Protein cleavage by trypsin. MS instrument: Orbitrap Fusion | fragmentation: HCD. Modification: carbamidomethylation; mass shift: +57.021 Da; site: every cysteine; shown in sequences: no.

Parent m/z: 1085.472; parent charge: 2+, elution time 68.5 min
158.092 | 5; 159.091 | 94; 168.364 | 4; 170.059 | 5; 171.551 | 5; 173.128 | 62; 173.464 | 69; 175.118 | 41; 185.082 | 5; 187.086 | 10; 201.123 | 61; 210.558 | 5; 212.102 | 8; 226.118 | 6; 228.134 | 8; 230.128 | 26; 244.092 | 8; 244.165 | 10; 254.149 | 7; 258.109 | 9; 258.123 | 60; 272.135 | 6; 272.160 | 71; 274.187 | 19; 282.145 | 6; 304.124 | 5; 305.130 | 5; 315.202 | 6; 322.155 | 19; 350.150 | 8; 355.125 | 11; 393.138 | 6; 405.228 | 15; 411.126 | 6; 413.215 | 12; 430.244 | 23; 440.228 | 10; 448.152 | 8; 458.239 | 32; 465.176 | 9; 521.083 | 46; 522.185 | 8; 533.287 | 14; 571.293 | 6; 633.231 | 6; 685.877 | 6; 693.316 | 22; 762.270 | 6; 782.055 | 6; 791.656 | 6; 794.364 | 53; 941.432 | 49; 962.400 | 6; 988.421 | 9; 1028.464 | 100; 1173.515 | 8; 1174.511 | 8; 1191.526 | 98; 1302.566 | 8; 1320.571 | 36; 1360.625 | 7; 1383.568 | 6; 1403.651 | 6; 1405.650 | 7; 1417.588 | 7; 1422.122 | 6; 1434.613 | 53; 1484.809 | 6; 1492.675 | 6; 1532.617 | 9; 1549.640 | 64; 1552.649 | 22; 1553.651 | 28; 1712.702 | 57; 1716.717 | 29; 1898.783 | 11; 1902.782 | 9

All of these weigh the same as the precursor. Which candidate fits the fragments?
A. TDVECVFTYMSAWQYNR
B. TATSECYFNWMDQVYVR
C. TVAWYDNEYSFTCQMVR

Answer: C
Matched b and y ions stand at 1 for A, 2 for B and 17 for C.

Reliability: high
Interpreted peaks: 175.12 [y1], 274.19 [y2], 405.23 [y3], 533.29 [y4], 693.32 [y5], 794.36 [y6], 941.43 [y7], 1028.46 [y8], 1191.53 [y9], 1320.57 [y10], 1434.61 [y11], 1549.64 [y12], 1712.70 [y13], 1898.78 [y14], 201.12 [b2], 272.16 [b3], 458.24 [b4], 158.09 [y1-NH3], 1173.52 [y9-H2O], 1174.51 [y9-NH3], 1302.57 [y10-H2O], 1417.59 [y11-NH3], 1532.62 [y12-NH3], 254.15 [b3-H2O], 440.23 [b4-H2O], 173.13 [a2], 244.17 [a3], 430.24 [a4], 230.13 [int(AW-CO)], 244.09 [int(NE)], 258.12 [int(AW)], 322.16 [int(WY-CO)], 350.15 [int(WY)], 393.14 [int(YDN)], 465.18 [int(WYD)], 522.19 [int(YDNE)], 159.09 [immonium W]